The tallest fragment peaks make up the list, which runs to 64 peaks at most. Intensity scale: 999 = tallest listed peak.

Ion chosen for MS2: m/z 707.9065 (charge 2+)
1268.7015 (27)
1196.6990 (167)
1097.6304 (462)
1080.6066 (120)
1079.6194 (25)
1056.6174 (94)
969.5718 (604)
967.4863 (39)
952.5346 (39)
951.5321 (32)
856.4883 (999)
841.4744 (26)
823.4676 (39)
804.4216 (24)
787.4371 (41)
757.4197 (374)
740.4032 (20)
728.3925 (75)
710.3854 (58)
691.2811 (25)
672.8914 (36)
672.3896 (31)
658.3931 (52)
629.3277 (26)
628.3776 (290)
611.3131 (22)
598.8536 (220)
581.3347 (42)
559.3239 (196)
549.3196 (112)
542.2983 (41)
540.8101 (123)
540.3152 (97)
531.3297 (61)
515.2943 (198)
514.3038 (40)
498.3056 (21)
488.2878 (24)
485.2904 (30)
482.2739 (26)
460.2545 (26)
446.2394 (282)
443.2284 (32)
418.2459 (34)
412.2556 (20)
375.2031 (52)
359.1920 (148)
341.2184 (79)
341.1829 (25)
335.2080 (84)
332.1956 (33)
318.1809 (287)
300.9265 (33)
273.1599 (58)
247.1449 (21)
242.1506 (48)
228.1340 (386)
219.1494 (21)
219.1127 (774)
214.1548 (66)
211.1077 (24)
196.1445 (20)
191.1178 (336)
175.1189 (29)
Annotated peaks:
359.1920 → y3 +PDK
515.2943 → y4 +R
628.3776 → y5 +I
757.4197 → y6 +E
856.4883 → y7 +V
969.5718 → y8 +I
485.2904 → y8^2
1097.6304 → y9 +Q
549.3196 → y9^2
1196.6990 → y10 +V
598.8536 → y10^2
672.3896 → y11^2 +F
219.1127 → b2 +AF
318.1809 → b3 +V
446.2394 → b4 +Q
559.3239 → b5 +I
658.3931 → b6 +V
787.4371 → b7 +E
1056.6174 → b9 +IR
1268.7015 → b11 +PD
341.1829 → y3-H2O
1079.6194 → y9-H2O
1080.6066 → y9-NH3
540.3152 → y9-H2O^2
540.8101 → y9-NH3^2
542.2983 → b5-NH3
191.1178 → a2
418.2459 → a4
531.3297 → a5
214.1548 → int(QI-CO)
219.1494 → int(FV-CO)
228.1340 → int(VQ)
242.1506 → int(QI)
247.1449 → int(FV)
341.2184 → int(VQI)
375.2031 → int(FVQ)
482.2739 → int(IRPD)
488.2878 → int(FVQI)
498.3056 → int(VEIR)
672.8914 → y11^2 isotope
Shortlist:
  AFVQIVEIRPDK: high, 99%
Formula: C65H107N17O18; Calculated monoisotopic mass: 1413.7980 Da; Precursor error: +0.3 ppm; Matched intensity: 89%; Precursor neutral mass: 1413.798 Da; Residues whose order the peaks leave open: P10-D11

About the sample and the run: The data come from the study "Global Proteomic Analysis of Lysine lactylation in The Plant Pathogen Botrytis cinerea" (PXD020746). Sample details: organism: Botrytis cinerea; strain: B05.10; material: mycelium; genotype: wild type; medium: YEPD; extract: anti-lactyllysine enriched tryptic peptides. Enzyme used for proteolysis: trypsin. Acquisition: HCD on Q Exactive HF.